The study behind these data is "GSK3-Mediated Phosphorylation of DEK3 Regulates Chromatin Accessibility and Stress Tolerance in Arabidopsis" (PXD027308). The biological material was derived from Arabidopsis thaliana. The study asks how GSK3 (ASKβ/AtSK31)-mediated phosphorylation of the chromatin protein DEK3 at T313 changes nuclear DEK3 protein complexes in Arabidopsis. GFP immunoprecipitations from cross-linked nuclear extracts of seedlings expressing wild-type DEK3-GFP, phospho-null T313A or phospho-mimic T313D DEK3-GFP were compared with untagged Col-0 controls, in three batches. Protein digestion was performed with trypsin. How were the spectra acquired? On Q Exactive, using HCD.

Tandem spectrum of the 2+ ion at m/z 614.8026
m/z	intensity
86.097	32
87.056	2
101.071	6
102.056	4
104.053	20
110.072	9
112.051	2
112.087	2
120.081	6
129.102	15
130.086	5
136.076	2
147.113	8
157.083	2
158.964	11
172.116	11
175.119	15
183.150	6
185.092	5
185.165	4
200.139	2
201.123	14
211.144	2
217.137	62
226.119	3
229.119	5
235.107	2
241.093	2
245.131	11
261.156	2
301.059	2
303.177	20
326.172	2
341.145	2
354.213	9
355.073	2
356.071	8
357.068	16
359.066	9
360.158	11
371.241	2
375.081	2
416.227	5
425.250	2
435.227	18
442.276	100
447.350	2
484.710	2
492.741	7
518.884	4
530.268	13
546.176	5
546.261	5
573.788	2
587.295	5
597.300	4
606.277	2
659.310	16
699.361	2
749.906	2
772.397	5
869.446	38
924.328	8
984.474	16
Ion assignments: [(86.097, "imm(L/I)"), (87.056, "imm(N)"), (102.056, "imm(E)"), (104.053, "imm(M)"), (112.087, "imm(R-NH3)"), (175.119, "y1"), (183.150, "int PI-CO"), (185.092, "int PS"), (201.123, "int ID-CO"), (211.144, "int PI"), (217.137, "a2"), (229.119, "int ID"), (245.131, "b2"), (326.172, "int IDP"), (360.158, "b3"), (416.227, "y4"), (435.227, "y8 2+"), (492.741, "y9 2+"), (530.268, "y5"), (659.310, "y6"), (772.397, "y7"), (869.446, "y8"), (984.474, "y9")]
First choice: MIDPIENGPSR
Match confidence: firm
Molecular formula: C51H85N15O18S
Explained intensity: 50%
Bonds covered: 7 of 10
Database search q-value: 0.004
Measured neutral mass: 1227.591 Da
Order not fixed by the main ion series: M1-I2, G8-S10